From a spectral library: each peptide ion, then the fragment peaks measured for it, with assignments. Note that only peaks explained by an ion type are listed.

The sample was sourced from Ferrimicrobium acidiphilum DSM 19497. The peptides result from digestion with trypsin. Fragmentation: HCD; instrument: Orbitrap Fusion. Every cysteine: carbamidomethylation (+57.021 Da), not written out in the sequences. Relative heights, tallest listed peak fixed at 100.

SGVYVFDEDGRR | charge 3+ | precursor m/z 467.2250
136.076	10	immonium Y
316.661	8	y5^2
447.710	18	y7^2
497.241	29	y8^2
578.776	100	y9^2
628.310	9	y10^2
656.819	11	y11^2
Match confidence: 99%